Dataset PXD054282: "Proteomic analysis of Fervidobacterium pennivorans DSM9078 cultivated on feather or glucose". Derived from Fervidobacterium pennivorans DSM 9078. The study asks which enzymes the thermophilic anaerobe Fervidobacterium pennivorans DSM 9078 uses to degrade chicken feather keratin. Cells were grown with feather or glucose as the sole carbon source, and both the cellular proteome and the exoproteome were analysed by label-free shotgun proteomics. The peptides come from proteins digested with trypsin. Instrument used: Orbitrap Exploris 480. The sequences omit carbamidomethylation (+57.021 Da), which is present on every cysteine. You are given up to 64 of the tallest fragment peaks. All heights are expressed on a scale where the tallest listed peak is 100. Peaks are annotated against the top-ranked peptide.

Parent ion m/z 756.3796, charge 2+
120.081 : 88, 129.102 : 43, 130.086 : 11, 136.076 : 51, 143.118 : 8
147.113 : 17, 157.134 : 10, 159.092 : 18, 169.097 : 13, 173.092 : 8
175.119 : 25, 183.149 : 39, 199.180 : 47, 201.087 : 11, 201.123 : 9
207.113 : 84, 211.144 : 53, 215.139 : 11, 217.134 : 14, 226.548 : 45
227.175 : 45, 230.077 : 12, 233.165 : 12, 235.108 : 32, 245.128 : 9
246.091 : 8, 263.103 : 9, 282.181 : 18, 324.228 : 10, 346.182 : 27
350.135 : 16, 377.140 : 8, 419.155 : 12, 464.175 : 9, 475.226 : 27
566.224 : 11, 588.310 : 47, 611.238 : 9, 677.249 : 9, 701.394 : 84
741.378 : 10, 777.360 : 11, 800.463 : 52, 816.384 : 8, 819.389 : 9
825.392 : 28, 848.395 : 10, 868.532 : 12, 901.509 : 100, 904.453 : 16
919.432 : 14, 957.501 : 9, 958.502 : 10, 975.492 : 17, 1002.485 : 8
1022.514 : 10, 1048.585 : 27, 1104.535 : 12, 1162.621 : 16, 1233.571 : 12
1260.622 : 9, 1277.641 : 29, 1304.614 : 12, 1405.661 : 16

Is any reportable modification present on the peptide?
No, none.

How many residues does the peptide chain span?
Peptide length = 13 residues.

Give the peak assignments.
immonium F (120.081), y1 (175.119), internal LL-CO (199.180), internal TV (201.123), a2 (207.113), internal LL (227.175), internal DN (230.077), b2 (235.108), internal FD (263.103), y3 (346.182), b3 (350.135), b4 (464.175), y4 (475.226), y5 (588.310), y6 (701.394), y7 (800.463), y8 (901.509), y9 (1048.585), y10 (1162.621), y11-NH3 (1260.622), y11 (1277.641)

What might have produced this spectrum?
SFDNFTVLLENGR, firm, 99%

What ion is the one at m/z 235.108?
That peak, m/z 235.108, is b2: the first 2 residues (SF), charge 1+.

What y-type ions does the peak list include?
y1, y3, y4, y5, y6, y7, y8, y9, y10 and y11.

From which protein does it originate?
RNA-binding protein Hfq (hfq, H9UAF6), residues 39 to 51.